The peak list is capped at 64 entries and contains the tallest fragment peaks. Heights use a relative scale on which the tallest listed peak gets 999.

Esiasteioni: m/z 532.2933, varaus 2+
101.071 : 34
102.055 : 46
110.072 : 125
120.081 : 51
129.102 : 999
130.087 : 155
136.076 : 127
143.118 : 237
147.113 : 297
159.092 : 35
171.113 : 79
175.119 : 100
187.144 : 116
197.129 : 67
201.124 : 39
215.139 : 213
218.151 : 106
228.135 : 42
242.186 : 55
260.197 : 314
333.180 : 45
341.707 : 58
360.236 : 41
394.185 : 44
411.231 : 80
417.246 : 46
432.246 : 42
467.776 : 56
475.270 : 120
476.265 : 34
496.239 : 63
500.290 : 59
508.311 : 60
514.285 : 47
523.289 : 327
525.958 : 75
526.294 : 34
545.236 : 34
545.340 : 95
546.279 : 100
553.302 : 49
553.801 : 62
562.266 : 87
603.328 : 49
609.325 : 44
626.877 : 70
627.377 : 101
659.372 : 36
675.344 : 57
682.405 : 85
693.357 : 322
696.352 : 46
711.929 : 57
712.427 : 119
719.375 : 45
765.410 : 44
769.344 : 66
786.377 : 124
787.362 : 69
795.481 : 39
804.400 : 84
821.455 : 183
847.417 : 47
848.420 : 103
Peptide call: ELKFNGDLK 99%
Modified residues: none; Formula: C48H78N12O15; Precursor mass error: +1.0 ppm; Intensity explained: 52%; Backbone bonds with an ion: 6 of 8; Species: Methanococcus maripaludis; Observed mass: 1062.572 Da; Order taken from the database: F4-N5, G6-D7
Interpreted peaks:
101.071 : 34 none
102.055 : 46 a1
110.072 : 125 none
120.081 : 51 immonium F
129.102 : 999 y1-H2O
130.087 : 155 y1-NH3
136.076 : 127 none
143.118 : 237 none
147.113 : 297 y1
159.092 : 35 none
171.113 : 79 none
175.119 : 100 none
187.144 : 116 none
197.129 : 67 none
201.124 : 39 none
215.139 : 213 a2
218.151 : 106 none
228.135 : 42 none
242.186 : 55 y2-H2O
260.197 : 314 y2
333.180 : 45 none
341.707 : 58 none
360.236 : 41 none
394.185 : 44 b7-NH3++
411.231 : 80 y7++
417.246 : 46 none
432.246 : 42 y4
467.776 : 56 y8++
475.270 : 120 none
476.265 : 34 none
496.239 : 63 none
500.290 : 59 b4-H2O
508.311 : 60 none
514.285 : 47 none
523.289 : 327 p-H2O++
525.958 : 75 none
526.294 : 34 none
545.236 : 34 none
545.340 : 95 none
546.279 : 100 none
553.302 : 49 none
553.801 : 62 none
562.266 : 87 none
603.328 : 49 none
609.325 : 44 none
626.877 : 70 none
627.377 : 101 none
659.372 : 36 none
675.344 : 57 y6-H2O
682.405 : 85 none
693.357 : 322 y6
696.352 : 46 none
711.929 : 57 none
712.427 : 119 none
719.375 : 45 none
765.410 : 44 none
769.344 : 66 none
786.377 : 124 b7-H2O
787.362 : 69 b7-NH3
795.481 : 39 none
804.400 : 84 none
821.455 : 183 y7
847.417 : 47 none
848.420 : 103 none
Probable second peptide in the scan: AVGIKESLIHKIER [z=3] - b2 171.11, y1 175.12, b3 228.14, y3 417.25, y4 545.34, y5 682.41, y6 795.48

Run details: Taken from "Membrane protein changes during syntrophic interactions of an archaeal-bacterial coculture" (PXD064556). Species listed for the study: Nitratidesulfovibrio vulgaris str. Hildenborough and Methanococcus maripaludis S2. Experimental condition: treatment: monoculture; material: whole cells; medium: CCMA medium, anaerobic, 37 °C; time: stationary phase. Enzymatic digestion was performed using trypsin. MS/MS on Orbitrap Exploris 480, fragmentation by HCD.